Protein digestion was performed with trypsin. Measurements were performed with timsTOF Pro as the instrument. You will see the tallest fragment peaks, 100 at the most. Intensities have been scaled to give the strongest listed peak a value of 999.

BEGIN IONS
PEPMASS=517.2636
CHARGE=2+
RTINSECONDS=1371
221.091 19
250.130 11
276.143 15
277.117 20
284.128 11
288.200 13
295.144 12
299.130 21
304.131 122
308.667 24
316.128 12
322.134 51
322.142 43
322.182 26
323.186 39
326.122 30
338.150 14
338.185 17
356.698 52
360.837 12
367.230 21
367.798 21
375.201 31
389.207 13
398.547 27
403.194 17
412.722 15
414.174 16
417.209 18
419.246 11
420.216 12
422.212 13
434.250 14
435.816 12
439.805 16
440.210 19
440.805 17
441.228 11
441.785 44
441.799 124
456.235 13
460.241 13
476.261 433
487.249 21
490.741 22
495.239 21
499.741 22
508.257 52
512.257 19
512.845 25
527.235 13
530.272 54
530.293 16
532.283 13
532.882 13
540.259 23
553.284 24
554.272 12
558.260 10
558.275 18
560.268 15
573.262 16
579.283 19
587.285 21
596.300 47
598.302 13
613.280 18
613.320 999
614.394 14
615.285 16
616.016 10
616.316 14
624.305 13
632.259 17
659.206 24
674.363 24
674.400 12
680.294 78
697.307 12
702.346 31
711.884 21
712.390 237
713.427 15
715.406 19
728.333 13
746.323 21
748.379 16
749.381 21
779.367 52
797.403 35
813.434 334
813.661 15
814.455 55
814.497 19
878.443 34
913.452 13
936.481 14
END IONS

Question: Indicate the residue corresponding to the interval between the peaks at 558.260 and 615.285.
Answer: Observed 57.025, residue mass 57.021, matched to glycine (G).

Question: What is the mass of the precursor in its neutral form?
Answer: Multiplying (m/z − 1.00728) by 2 gives a neutral mass of 1032.513 Da.

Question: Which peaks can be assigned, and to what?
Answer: b(2) at 221.091, y(2) at 288.200, b(3)-18 at 304.131, b(3) at 322.142, y(6)(2+) at 356.698, b(4)-18 at 403.194, y(3) at 419.246, y(4) at 476.261, precursor-18(2+) at 508.257, a(5) at 530.272, b(5)-18 at 540.259, b(5) at 558.260, y(5)-17 at 596.300, y(5) at 613.320, b(6) at 615.285, y(6) at 712.390, b(7) at 746.323, y(7) at 813.434

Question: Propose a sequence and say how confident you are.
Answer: {"GYTVHGMLR": "secure, 99%"}

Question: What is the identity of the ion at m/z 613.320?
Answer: m/z: 613.320 | Ion: y(5) | Description: the last 5 residues (HGMLR), charge 1+

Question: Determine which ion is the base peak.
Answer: The signal at m/z 613.320 is annotated y(5): the last 5 residues (HGMLR), charge 1+.